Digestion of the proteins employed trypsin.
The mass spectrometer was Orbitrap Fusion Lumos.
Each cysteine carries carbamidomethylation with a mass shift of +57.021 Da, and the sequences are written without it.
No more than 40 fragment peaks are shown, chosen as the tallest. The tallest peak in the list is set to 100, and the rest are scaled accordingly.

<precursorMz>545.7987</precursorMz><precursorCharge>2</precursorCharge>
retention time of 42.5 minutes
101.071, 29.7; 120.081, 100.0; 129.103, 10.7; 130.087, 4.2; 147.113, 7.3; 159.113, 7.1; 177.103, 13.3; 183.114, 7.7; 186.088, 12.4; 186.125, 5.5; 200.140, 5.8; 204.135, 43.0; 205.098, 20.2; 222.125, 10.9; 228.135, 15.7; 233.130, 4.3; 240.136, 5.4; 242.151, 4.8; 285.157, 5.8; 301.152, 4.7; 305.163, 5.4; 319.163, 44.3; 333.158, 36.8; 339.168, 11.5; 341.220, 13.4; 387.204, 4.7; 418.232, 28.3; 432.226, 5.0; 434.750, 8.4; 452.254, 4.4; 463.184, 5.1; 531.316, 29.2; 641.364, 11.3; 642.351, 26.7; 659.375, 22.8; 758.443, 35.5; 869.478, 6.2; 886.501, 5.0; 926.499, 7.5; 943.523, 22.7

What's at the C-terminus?
Lysine, K.

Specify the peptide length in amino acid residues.
It contains 10 residues.

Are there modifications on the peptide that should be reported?
No modifications to list.

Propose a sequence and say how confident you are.
FGQVQLVDGK
P(correct): 99%
Also possible: none found

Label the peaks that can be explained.
- 101.071: imm(Q)
- 120.081: imm(F)
- 129.103: y1-H2O
- 130.087: y1-NH3
- 147.113: y1
- 177.103: a2
- 186.088: internal GQ
- 186.125: y2-H2O
- 200.140: internal QV-CO
- 204.135: y2
- 205.098: b2
- 228.135: internal QV
- 242.151: internal QL
- 285.157: internal GQV
- 301.152: y3-H2O
- 305.163: a3
- 319.163: y3
- 333.158: b3
- 341.220: internal VQL
- 418.232: y4
- 432.226: b4
- 434.750: y8-H2O 2+
- 531.316: y5
- 641.364: y6-H2O
- 642.351: y6-NH3
- 659.375: y6
- 758.443: y7
- 869.478: y8-NH3
- 886.501: y8
- 926.499: y9-NH3
- 943.523: y9

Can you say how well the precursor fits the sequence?
The theoretical m/z is 545.7982, which gives an error of +0.9 ppm.

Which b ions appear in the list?
b2, b3 and b4.